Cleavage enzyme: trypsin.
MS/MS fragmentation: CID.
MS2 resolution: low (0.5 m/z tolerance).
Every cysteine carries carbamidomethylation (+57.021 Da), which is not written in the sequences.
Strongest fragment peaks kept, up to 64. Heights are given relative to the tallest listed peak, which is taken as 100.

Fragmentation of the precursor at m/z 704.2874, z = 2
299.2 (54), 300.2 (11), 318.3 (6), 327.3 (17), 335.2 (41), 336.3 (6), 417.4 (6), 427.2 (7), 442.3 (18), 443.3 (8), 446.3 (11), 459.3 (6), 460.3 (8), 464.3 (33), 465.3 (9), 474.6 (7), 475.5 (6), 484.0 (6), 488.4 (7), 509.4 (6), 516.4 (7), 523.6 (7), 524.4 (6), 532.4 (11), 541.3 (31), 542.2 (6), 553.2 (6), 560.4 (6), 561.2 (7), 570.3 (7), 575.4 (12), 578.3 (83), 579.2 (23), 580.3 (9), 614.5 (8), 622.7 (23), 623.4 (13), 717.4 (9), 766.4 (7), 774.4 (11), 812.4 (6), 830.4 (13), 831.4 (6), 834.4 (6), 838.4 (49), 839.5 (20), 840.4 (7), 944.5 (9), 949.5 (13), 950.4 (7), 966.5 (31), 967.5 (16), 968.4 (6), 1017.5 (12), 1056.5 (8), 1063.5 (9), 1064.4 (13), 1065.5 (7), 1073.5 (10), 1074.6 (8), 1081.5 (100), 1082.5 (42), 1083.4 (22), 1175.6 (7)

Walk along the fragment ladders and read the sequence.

The 2+ precursor at m/z 704.2874 corresponds to a neutral mass of 1406.560 Da.

y ions, from the C-terminus, starting at water plus a proton (19.018):
y2 335.2: +316.2 = possibly C(+57.02) + R
y3 464.3: +129.1 = E
y4 578.3: +114.0 = N
y6 838.4: +260.1 = possibly E + M, or F + L/I, or L/I + M(+15.99), or P + Y
y7 966.5: +128.1 = K/Q
y8 1081.5: +115.0 = D
From the end of the y ladder to the whole peptide (MH+): 326.1 = a mass that would fit Y + Y

b fragments, read from the N-terminus, starting with one proton (1.007):
b2 327.3: +326.3 = a mass that would fit Y + Y
b3 442.3: +115.0 = D
b4 570.3: +128.0 = K/Q
b5 717.4: +147.1 = a mass that would fit F, or M(+15.99)
b6 830.4: +113.0 = L/I
b7 944.5: +114.1 = N
b8 1073.5: +129.0 = E
Between the last b ion and the whole peptide (MH+ - H2O): 316.1 = possibly C(+57.02) + R

These steps get as far as [gap 326.3]D(K/Q)[gap 147.1]LNE[gap 316.2], leaving the gaps open. Leu and Ile weigh the same, so both are written L.

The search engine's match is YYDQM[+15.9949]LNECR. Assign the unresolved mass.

326.3 Da is YY, whose residues add up to 326.127.
147.1 Da is M[+15.9949], whose residues add up to 147.035.
316.2 Da is C[+57.0215]R, whose residues add up to 316.132.
The peptide's calculated mass is 1406.559 Da.

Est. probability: 99%
Peak annotations: [(335.2, "y2"), (464.3, "y3"), (578.3, "y4"), (838.4, "y6"), (966.5, "y7"), (484.0, "y7++"), (1081.5, "y8"), (541.3, "y8++"), (622.7, "y9++"), (327.3, "b2"), (442.3, "b3"), (570.3, "b4"), (717.4, "b5"), (830.4, "b6"), (944.5, "b7"), (1073.5, "b8"), (318.3, "y2-NH3"), (446.3, "y3-H2O"), (561.2, "y4-NH3"), (949.5, "y7-NH3"), (1063.5, "y8-H2O"), (1064.4, "y8-NH3"), (532.4, "y8-H2O++"), (553.2, "b4-NH3"), (812.4, "b6-H2O"), (1056.5, "b8-NH3"), (299.2, "a2"), (465.3, "y3 M+1"), (579.2, "y4 M+1"), (831.4, "b6 M+1"), (839.5, "y6 M+1"), (950.4, "y7-NH3 M+1"), (967.5, "y7 M+1"), (1065.5, "y8-NH3 M+1"), (1074.6, "b8 M+1"), (1082.5, "y8 M+1")]